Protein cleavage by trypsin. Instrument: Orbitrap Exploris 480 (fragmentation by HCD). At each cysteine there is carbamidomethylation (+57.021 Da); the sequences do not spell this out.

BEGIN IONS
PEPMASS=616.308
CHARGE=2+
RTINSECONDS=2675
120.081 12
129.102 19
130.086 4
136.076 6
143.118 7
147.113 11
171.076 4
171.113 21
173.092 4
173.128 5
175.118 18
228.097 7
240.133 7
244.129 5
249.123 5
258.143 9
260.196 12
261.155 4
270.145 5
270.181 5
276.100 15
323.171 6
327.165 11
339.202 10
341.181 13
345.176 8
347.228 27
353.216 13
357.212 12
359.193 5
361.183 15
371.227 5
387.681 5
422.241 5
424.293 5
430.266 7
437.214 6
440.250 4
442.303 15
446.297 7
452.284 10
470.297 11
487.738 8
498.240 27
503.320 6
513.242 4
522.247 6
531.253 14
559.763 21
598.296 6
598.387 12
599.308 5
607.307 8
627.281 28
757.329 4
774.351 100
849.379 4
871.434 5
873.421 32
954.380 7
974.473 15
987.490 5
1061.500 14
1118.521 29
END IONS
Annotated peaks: 774.351 (y6), 873.421 (y7), 1118.521 (y10), 627.281 (y5), 498.240 (y4), 171.113 (b2), 559.763 (y10++), 175.118 (y1), 361.183 (y3), 974.473 (y8), 531.253 (y9++), 1061.500 (y9), 341.181 (b4-H2O), 120.081 (imm. F), 258.143 (b3), 607.307 (p-H2O++), 487.738 (y8++), 345.176 (internal-GSTV), 143.118 (a2), 240.133 (b3-H2O), 437.214 (y7++), 522.247 (y9-H2O++), 359.193 (b4), 387.681 (y6++), 871.434 (b8), 513.242 (internal-VFEH), 440.250 (b5-H2O), 757.329 (y6-NH3)
Sequence: IGSTVFEHGER
Chance of being right: 99%
Mods: none
Molecular formula: C53H82N16O18
Matched intensity: 59%
Order not shown by the fragments: G9-E10